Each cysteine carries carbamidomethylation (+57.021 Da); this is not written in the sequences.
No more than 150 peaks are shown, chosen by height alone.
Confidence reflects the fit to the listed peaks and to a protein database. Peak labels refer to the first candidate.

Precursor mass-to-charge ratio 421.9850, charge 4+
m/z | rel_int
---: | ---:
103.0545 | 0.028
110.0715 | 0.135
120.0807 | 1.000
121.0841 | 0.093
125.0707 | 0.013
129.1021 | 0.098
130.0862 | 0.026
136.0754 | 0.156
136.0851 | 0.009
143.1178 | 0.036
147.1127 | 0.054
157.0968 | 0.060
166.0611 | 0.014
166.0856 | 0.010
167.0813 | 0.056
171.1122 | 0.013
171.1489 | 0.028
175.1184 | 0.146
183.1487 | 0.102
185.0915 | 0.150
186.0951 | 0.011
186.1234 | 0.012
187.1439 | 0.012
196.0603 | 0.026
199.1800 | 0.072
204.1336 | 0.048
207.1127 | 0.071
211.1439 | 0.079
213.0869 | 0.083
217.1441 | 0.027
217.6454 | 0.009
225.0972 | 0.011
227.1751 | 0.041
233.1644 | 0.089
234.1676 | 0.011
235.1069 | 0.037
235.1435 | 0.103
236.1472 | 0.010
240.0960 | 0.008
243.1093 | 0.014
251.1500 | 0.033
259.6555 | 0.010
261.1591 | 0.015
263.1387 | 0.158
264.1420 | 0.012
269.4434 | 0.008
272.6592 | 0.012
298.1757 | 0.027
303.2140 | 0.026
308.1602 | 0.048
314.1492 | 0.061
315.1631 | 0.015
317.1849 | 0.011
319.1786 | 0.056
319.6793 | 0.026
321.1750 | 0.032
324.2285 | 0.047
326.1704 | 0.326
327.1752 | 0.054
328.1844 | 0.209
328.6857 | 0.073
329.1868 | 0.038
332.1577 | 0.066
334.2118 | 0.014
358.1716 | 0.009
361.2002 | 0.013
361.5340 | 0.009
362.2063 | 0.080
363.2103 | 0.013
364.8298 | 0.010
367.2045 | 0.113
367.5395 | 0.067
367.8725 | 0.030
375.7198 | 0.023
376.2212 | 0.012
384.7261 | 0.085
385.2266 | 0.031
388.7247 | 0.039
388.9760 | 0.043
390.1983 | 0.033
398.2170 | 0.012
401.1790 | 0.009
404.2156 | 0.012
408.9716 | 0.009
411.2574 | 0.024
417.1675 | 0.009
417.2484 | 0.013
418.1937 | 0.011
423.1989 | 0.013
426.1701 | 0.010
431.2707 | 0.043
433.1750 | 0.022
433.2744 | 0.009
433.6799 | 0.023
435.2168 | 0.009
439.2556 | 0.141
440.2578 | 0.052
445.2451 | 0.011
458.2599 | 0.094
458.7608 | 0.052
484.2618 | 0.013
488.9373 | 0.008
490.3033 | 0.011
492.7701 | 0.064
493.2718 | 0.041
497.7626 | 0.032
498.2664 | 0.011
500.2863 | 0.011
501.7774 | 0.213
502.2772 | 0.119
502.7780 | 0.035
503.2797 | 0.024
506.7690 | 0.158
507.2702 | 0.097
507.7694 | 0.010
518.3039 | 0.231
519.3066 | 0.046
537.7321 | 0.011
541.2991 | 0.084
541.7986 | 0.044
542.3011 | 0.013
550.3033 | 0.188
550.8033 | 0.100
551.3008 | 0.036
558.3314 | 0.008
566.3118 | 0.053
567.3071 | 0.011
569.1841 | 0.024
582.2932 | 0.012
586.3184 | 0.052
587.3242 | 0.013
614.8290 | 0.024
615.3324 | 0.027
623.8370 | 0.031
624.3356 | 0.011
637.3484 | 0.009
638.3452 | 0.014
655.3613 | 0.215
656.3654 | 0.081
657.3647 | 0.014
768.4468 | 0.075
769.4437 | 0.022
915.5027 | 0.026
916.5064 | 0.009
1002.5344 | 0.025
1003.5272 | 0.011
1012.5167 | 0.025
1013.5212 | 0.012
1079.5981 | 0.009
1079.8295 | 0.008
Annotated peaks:
110.0715 → imm. H
120.0807 → imm. F
121.0841 → imm. F iso1
175.1184 → y1
183.1487 → int. PI-28
185.0915 → a2
186.0951 → a2 iso1
199.1800 → int. IL-28
207.1127 → int. SF-28
211.1439 → int. PI
213.0869 → b2
225.0972 → int. HS
227.1751 → int. IL
233.1644 → int. LF-28
234.1676 → int. LF-28 iso1
235.1069 → int. SF
251.1500 → int. IH
259.6555 → y4^2
261.1591 → int. LF
298.1757 → a3
303.2140 → y2
308.1602 → b3-18
314.1492 → int. FPS-18
319.1786 → y5-18^2
319.6793 → y5-18^2 iso1
324.2285 → int. PIL
326.1704 → b3
327.1752 → b3 iso1
328.1844 → y5^2
328.6857 → y5^2 iso1
329.1868 → y5^2 iso2
332.1577 → int. FPS
367.2045 → y9^3
367.5395 → y9^3 iso1
367.8725 → y9^3 iso2
375.7198 → y6-18^2
376.2212 → y6-18^2 iso1
384.7261 → y6^2
385.2266 → y6^2 iso1
398.2170 → int. FIH
411.2574 → a4
431.2707 → y3
439.2556 → b4
440.2578 → b4 iso1
445.2451 → int. LFPS
458.2599 → y7^2
458.7608 → y7^2 iso1
492.7701 → y8-18^2
493.2718 → y8-18^2 iso1
501.7774 → y8^2
502.2772 → y8^2 iso1
502.7780 → y8^2 iso2
503.2797 → y8^2 iso3
518.3039 → y4
519.3066 → y4 iso1
541.2991 → y9-18^2
541.7986 → y9-18^2 iso1
542.3011 → y9-18^2 iso2
550.3033 → y9^2
550.8033 → y9^2 iso1
551.3008 → y9^2 iso2
558.3314 → a5
586.3184 → b5
587.3242 → b5 iso1
614.8290 → y10-18^2
615.3324 → y10-18^2 iso1
623.8370 → y10^2
624.3356 → y10^2 iso1
637.3484 → y5-18
655.3613 → y5
656.3654 → y5 iso1
657.3647 → y5 iso2
768.4468 → y6
769.4437 → y6 iso1
Likeliest peptide: DPILFPSFIHSQKR, 99%
Molecular formula: C79H121N21O20
Cleavages seen: 12 of 13
From protein: Catalase (CAT, P04040)
Protein positions: 157-170
Measured neutral mass: 1683.911 Da
Order taken from the database: D1-P2

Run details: The biological source of the sample is Homo sapiens. enzyme=trypsin. The fragmentation method was HCD.